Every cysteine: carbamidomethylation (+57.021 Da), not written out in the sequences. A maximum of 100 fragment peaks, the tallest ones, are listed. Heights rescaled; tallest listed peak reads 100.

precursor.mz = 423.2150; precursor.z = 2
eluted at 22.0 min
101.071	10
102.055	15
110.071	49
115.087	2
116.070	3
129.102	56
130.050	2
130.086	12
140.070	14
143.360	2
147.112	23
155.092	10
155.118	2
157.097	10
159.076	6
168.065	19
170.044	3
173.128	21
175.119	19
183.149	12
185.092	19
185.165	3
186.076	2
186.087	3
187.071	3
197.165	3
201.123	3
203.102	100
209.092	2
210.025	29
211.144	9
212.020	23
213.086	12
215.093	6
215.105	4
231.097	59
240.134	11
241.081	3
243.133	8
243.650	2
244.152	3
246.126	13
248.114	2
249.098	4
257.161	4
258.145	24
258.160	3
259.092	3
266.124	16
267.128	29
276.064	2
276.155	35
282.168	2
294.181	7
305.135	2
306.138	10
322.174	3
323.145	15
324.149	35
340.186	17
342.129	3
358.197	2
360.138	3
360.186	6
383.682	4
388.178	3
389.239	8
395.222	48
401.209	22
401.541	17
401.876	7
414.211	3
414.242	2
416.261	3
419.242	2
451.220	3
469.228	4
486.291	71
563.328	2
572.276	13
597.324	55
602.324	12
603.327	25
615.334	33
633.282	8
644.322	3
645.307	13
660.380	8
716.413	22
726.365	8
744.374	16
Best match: TEEPIEK
Estimated confidence: confident
Runners-up: none in contention
Modifications: none | Monoisotopic mass: 844.4178 Da | Precursor error: -2.8 ppm | Explained intensity: 45% | Bonds covered: 6 of 6 | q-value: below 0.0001 | Species: Mus musculus | Order taken from the database: none
Assigned peaks:
immonium E 102.055
y1-H2O 129.102
y1-NH3 130.086
y1 147.112
a2 203.102
b2-H2O 213.086
b2 231.097
y4^2+ 243.650
y2-H2O 258.145
y2 276.155
int EPI-H2O 322.174
int EPI 340.186
b3-H2O 342.129
b3 360.138
y3 389.239
prec-H2O^2+ 414.211
int EEPI 469.228
y4 486.291
y5-H2O 597.324
y5 615.334
y6-H2O 726.365
y6 744.374

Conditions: Sample source (organism): Mus musculus. Conditions of this sample: material: brain lysate; extract: RNA pulldown eluate (biotin elution). enzyme=trypsin. The measurements were made on Q Exactive HF.